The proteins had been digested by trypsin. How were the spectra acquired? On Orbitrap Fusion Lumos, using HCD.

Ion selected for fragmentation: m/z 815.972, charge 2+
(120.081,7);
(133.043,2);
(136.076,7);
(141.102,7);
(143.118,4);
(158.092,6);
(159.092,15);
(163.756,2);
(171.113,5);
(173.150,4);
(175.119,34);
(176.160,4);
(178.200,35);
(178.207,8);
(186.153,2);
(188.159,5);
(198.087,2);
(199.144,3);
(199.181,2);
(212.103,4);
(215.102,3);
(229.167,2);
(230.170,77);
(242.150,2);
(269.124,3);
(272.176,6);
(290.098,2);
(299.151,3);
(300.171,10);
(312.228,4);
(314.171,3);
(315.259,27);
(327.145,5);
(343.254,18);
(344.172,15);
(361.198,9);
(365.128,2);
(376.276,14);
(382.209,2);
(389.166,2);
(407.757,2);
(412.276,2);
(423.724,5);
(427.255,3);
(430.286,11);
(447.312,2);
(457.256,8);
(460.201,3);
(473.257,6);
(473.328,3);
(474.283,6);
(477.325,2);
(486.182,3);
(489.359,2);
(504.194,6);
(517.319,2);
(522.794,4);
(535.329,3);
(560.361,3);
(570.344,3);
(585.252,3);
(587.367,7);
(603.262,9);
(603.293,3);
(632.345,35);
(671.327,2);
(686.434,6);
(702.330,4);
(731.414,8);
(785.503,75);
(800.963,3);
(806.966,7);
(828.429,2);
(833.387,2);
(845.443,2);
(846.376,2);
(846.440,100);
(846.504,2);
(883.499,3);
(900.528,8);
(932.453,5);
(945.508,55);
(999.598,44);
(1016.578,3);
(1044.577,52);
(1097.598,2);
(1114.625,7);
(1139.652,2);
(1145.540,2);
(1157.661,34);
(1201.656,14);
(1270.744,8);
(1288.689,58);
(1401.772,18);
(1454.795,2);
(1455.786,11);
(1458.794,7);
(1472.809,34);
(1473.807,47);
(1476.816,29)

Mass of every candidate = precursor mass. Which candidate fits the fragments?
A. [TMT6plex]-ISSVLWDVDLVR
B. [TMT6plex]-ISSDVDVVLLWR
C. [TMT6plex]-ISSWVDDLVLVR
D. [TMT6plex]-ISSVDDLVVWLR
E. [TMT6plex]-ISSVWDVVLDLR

[TMT6plex]-ISSDVDVVLLWR, choice B. b and y ions matched to peaks: 7 for A, 21 for B, 7 for C, 13 for D and 8 for E.

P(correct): 0.99
Annotation:
846.440	b6
230.170	cleaved tag
785.503	y6
1288.689	y11
945.508	b7
1044.577	b8
999.598	y8
632.345	b4
1157.661	b9
175.119	y1
315.259	a1
343.254	b1
159.092	Imm-W
344.172	y2-NH3
1201.656	y10
430.286	b2
300.171	int LW
361.198	y2
900.528	y7
1270.744	b10
457.256	y3-NH3
731.414	b5
1114.625	y9
806.966	precursor-H2O^2
587.367	y4
158.092	y1-NH3
474.283	y3
272.176	int LW-CO
686.434	y5
312.228	int VVL
314.171	int VDV
883.499	y7-NH3
570.344	y4-NH3
215.102	int DV
199.144	int VV
1016.578	a8
427.255	int DVVL
1097.598	y9-NH3
828.429	b6-H2O
1139.652	b9-H2O
290.098	int SSD
389.166	int SSDV
412.276	b2-H2O
517.319	b3